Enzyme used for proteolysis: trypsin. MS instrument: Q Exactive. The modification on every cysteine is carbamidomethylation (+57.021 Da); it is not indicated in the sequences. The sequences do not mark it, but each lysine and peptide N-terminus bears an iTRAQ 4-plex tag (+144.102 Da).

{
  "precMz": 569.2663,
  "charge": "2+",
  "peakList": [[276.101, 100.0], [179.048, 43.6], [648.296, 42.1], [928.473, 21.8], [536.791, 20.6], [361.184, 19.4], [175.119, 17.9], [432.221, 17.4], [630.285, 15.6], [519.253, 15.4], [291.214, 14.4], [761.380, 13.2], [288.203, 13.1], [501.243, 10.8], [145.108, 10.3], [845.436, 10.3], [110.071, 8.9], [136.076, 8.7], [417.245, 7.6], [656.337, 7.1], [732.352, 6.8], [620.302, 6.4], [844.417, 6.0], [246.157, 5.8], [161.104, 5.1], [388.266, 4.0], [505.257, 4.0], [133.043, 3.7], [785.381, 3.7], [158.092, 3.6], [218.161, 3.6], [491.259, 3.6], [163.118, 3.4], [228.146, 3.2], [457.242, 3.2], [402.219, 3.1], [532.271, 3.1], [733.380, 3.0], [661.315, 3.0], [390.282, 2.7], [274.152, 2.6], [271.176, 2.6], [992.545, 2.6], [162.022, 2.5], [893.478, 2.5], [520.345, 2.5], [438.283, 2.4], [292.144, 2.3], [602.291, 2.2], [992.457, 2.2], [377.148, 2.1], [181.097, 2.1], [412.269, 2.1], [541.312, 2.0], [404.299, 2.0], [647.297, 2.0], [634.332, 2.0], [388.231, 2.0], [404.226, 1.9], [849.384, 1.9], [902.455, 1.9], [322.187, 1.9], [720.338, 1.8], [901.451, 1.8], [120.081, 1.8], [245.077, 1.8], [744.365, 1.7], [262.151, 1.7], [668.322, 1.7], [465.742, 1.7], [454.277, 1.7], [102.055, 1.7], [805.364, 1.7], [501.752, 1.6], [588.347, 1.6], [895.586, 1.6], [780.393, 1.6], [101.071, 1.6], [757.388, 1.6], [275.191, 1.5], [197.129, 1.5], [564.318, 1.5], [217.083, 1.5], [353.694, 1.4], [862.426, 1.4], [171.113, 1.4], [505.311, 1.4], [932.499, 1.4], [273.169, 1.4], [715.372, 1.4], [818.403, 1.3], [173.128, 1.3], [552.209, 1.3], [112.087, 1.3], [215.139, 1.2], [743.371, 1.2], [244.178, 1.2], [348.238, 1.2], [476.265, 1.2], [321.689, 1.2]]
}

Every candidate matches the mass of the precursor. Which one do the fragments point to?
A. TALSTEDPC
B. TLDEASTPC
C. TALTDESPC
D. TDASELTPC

D (TDASELTPC).

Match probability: 0.99
Fragment ions:
102.06,Imm-E
133.04,Imm-C(cam)
145.11,cleaved tag
179.05,y1
197.13,int. LT-H2O
215.14,int. LT
217.08,int. SE
218.16,a1
246.16,b1
276.10,y2
361.18,b2
377.15,y3
404.23,a3
432.22,b3
491.26,a4
501.24,b4-H2O
519.25,b4
620.30,a5
630.29,b5-H2O
648.30,b5
733.38,a6
743.37,b6-H2O
761.38,b6
844.42,b7-H2O
862.43,b7